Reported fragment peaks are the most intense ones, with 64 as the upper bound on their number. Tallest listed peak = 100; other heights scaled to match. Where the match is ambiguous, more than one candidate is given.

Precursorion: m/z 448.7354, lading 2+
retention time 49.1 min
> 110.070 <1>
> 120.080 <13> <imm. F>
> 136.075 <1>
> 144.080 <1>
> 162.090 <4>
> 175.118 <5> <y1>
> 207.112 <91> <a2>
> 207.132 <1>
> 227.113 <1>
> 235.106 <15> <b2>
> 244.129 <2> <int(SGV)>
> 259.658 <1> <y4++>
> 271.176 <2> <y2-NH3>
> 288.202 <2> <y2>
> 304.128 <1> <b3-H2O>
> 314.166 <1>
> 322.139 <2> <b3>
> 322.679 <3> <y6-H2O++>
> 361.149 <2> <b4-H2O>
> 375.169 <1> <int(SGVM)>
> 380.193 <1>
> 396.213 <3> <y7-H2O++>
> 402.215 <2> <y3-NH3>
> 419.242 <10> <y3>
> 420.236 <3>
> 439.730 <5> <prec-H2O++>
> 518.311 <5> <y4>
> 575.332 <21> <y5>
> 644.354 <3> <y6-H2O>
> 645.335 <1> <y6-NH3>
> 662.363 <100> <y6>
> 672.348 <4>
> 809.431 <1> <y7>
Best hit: SFSGVMLR
Probability: 99%
Mods: none; Backbone bonds with an ion: 7 of 7; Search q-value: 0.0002; Neutral mass: 895.456 Da; Cleavage: one end was not made by the enzyme; Residues whose order the peaks leave open: none

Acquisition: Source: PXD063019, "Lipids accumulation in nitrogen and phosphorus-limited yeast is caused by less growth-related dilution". The study covers Yarrowia lipolytica and Rhodotorula toruloides. Experimental condition: strain: IFO0880; material: cells; method: label-free data-dependent acquisition, Orbitrap Fusion Lumos. The proteins had been digested by trypsin. Fragmentation = HCD.